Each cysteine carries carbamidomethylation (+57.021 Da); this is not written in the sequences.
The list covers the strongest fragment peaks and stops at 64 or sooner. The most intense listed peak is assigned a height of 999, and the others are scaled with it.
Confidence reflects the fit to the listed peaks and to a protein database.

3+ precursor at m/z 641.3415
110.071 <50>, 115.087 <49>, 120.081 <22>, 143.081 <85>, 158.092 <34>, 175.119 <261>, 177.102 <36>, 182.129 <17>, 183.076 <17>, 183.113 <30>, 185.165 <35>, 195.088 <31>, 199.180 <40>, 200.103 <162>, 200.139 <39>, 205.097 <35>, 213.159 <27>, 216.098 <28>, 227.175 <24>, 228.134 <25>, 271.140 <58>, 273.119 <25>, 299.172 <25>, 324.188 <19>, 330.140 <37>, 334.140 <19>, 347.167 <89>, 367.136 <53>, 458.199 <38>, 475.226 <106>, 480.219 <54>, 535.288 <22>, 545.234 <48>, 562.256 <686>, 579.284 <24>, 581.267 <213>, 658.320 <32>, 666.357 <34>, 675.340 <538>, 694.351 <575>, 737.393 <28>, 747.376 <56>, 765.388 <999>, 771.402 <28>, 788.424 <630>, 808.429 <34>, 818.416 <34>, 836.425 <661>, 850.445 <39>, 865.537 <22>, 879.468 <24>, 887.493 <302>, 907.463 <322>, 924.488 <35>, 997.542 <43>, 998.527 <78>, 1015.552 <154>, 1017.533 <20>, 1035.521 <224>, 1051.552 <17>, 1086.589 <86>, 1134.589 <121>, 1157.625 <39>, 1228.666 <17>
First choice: HGGDLTLAAAQVLLSQGDR
Reliability: 0.99
Modified residues: none
Calculated mass: 1921.0017 Da
Intensity explained: 95%
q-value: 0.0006
Stretches of unproven order: H1-G2, G3-D4, G17-D18
Explained peaks: {"765.39": "b8", "562.26": "y5", "836.43": "b9", "788.42": "y7", "694.35": "b7", "675.34": "y6", "907.46": "b10", "887.49": "y8", "175.12": "y1", "1035.52": "b11", "581.27": "b6", "200.10": "int. AQ", "1015.55": "y9", "1134.59": "b12", "475.23": "y4", "347.17": "y3", "1086.59": "y10", "143.08": "int. AA", "998.53": "y9-NH3", "271.14": "int. AAQ", "747.38": "b8-H2O", "480.22": "b5", "367.14": "b4", "110.07": "imm. H", "115.09": "int. AA-CO", "545.23": "y5-NH3", "997.54": "y9-H2O", "199.18": "int. LL-CO", "1157.63": "y11", "200.14": "int. QV-CO", "458.20": "y4-NH3", "330.14": "y3-NH3", "185.17": "int. VL-CO", "158.09": "y1-NH3", "808.43": "b17-NH3++", "666.36": "a7", "818.42": "b9-H2O", "658.32": "y6-NH3", "195.09": "b2", "216.10": "int. SQ", "771.40": "y7-NH3", "737.39": "a8", "213.16": "int. VL", "299.17": "int. AQV", "228.13": "int. QV", "273.12": "y2-NH3", "227.18": "int. LL", "879.47": "a10", "535.29": "y10-NH3++", "1228.67": "y12"}

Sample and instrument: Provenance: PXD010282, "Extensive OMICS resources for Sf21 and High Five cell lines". Species in the dataset: Spodoptera frugiperda and Trichoplusia ni. Recorded for this sample: strain: Sf21; material: cells; extract: tryptic peptides, high pH reversed-phase prefractionated; method: MaxQuant Andromeda peak list, HCD FTMS. The digestion used trypsin. Fragment peaks have been charge-reduced to 1+ wherever their charge could be determined.